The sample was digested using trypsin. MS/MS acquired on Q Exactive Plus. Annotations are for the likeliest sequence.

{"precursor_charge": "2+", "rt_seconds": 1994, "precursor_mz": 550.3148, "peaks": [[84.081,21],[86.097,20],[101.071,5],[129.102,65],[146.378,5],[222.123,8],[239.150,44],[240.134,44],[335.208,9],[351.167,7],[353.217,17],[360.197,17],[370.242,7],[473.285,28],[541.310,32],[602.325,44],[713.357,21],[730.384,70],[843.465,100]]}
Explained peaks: 84.081 [immonium K-NH3]; 86.097 [immonium L/I]; 101.071 [a1+]; 239.150 [b2-H2O+]; 240.134 [b2-NH3+]; 353.217 [b3-NH3+]; 360.197 [y3+]; 370.242 [b3+]; 473.285 [y4+]; 541.310 [prec-H2O++]; 602.325 [y5+]; 713.357 [y6-NH3+]; 730.384 [y6+]; 843.465 [y7+]
Shortlist:
1) QKLQELQGR [near certain, 99%]
Molecular formula: C46H82N16O15
Intensity explained: 83%
Backbone bonds with an ion: 5 of 8
Precursor neutral mass: 1098.615 Da
Residues whose order the peaks leave open: Q1-K2, Q7-R9